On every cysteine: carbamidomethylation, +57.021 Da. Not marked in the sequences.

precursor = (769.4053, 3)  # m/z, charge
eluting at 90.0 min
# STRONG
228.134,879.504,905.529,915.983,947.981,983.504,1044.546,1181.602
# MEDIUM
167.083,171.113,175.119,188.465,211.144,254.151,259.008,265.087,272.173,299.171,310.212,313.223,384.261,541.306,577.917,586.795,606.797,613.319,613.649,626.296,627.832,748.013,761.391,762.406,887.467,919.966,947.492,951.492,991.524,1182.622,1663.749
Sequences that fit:
1) GLGLAGPAM(+15.99)DLLHPSVGYPATPR (prob. 99%)
Mods: oxidation on M9
Molecular formula: C103H164N28O30S
Intensity explained: 52%
Protein: Homeobox protein OTX1 (OTX1, P32242)
Order not fixed by the main ion series: G1-L2, G6-L12, S15-V16, G17-Y18, P19-T21
Ions assigned: 175.119 (y1), 272.173 (y2), 541.306 (y5), 761.391 (y7), 947.492 (y9), 1044.546 (y10), 1181.602 (y11), 947.981 (y18++), 983.504 (y19++), 171.113 (b2), 228.134 (b3), 915.983 (y18-CH4SO++), 951.492 (y19-CH4SO++), 299.171 (int(GLAG))

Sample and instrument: The sample originates from Homo sapiens. MS/MS fragmentation: HCD.